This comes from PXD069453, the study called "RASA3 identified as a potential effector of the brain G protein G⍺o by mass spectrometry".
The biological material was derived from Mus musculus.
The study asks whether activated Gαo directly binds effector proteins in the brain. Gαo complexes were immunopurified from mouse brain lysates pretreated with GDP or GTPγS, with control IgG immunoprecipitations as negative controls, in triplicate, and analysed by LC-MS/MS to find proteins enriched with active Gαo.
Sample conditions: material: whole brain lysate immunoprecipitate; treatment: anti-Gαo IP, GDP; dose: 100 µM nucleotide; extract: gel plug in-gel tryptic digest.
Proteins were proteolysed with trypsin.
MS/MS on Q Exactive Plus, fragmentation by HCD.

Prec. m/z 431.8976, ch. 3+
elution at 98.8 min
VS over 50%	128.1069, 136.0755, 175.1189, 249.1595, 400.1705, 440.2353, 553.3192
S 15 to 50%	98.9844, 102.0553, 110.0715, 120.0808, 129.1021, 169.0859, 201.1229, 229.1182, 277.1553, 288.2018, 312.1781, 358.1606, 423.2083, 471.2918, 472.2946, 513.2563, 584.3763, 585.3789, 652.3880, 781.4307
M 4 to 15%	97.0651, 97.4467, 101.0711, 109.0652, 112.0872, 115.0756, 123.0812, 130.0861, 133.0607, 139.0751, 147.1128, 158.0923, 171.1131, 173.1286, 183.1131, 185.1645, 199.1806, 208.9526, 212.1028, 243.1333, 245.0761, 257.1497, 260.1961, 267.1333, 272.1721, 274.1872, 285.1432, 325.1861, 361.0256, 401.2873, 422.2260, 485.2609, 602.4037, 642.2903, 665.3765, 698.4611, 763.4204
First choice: [Acetyl]-LEDLEVIQHR, 85%
Mods: acetylation on the N-terminus | Calculated mass: 1292.6725 Da | Explained intensity: 52% | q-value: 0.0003 | Protein's organism: Mus musculus
Assignments: Q immonium at 101.0711, E immonium at 102.0553, H immonium at 110.0715, R-NH3 immonium at 112.0872, a1 at 128.1069, y1-NH3 at 158.0923, y1 at 175.1189, int. DL-CO at 201.1229, int. DL at 229.1182, int. LE at 243.1333, int. ED at 245.0761, a2 at 257.1497, b2-H2O at 267.1333, b2 at 285.1432, y2 at 312.1781, int. EDL at 358.1606, b3 at 400.1705, y3-H2O at 422.2260, y3-NH3 at 423.2083, y3 at 440.2353, a4 at 485.2609, b4 at 513.2563, y4 at 553.3192, b5 at 642.2903, y5 at 652.3880, y6-H2O at 763.4204, y6 at 781.4307